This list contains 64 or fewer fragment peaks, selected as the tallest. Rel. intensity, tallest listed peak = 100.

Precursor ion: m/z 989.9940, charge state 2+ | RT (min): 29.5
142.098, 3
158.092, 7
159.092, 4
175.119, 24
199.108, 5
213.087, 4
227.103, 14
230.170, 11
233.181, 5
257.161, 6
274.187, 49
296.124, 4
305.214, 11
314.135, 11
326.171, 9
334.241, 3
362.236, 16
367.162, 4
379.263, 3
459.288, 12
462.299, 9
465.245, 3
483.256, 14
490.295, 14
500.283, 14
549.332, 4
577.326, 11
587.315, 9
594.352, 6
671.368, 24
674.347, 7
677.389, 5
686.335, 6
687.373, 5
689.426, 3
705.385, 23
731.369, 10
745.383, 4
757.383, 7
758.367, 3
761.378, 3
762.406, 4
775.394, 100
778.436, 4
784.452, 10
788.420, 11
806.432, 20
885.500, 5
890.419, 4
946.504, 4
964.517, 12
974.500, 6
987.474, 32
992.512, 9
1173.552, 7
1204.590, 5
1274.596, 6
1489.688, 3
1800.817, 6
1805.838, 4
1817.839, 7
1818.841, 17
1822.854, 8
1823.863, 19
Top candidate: [TMTpro]-GQSQTWPDTSSPEVR
Reliability: 99%
Next best: none
Modifications: a TMTpro tag on the N-terminus | Calculated mass: 1977.9717 Da | Error: +0.9 ppm | Bonds covered: 13 of 14 | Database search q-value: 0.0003 | Precursor neutral mass: 1977.973 Da
Ions assigned: y1-NH3 158.092; W immonium 159.092; y1 175.119; PE-CO internal 199.108; PD internal 213.087; PE internal 227.103; y2-NH3 257.161; y2 274.187; PDT-H2O internal 296.124; cleaved tag 305.214; PDT internal 314.135; PEV internal 326.171; a1 334.241; b1 362.236; a2 462.299; y4-NH3 483.256; b2 490.295; y4 500.283; a3 549.332; b3 577.326; y5 587.315; y6 674.347; a4 677.389; b4-H2O 687.373; b4 705.385; y7-H2O 757.383; y7-NH3 758.367; y7 775.394; a5 778.436; b5-H2O 788.420; b5 806.432; y8 890.419; a6 964.517; b6-H2O 974.500; y9 987.474; b6 992.512; y10 1173.552; b8 1204.590; y11 1274.596; y13 1489.688

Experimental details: Source organism: Rattus norvegicus. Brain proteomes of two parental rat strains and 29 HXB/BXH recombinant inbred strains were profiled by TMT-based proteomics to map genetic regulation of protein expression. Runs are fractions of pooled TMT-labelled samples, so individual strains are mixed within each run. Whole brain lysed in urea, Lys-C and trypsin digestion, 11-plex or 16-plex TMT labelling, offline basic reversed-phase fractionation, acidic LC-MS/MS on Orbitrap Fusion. The sample: material: whole brain. Proteins were proteolysed with trypsin. Peptides were fragmented with HCD and the spectra were recorded on Orbitrap Fusion.